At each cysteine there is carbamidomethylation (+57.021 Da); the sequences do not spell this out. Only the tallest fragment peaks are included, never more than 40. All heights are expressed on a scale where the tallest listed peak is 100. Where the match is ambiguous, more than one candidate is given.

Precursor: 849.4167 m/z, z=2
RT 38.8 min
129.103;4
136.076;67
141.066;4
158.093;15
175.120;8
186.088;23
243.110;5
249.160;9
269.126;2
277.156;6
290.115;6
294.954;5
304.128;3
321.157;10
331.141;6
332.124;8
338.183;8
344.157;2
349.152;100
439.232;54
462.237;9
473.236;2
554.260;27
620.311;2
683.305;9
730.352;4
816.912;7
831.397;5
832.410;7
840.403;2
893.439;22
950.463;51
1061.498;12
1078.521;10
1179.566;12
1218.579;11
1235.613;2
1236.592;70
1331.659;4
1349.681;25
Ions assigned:
175.120  y1+
338.183  y2+
439.232  y3+
554.260  y4+
683.305  y5+
893.439  y7+
950.463  y8+
1078.521  y9+
1179.566  y10+
1236.592  y11+
1349.681  y12+
186.088  b2+
349.152  b3+
462.237  b4+
620.311  b6+
1061.498  y9-NH3+
1218.579  y11-H2O+
1331.659  y12-H2O+
331.141  b3-H2O+
332.124  b3-NH3+
730.352  b7-H2O+
158.093  a2+
321.157  a3+
840.403  p-H2O++
249.160  internal-YI-CO
277.156  internal-YI
344.157  internal-GTQG
136.076  Y immonium
Candidate peptides:
1. NAYIGTQGPLEN(deam)TYR	near certain
Modified residues: deamidation on N12
Mass error: +7.8 ppm
Intensity explained: 92%
Neutral mass: 1696.819 Da
Order not shown by the fragments: N1-A2, P9-L10

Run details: Derived from Homo sapiens. The digesting enzyme was trypsin. The fragments were produced by HCD.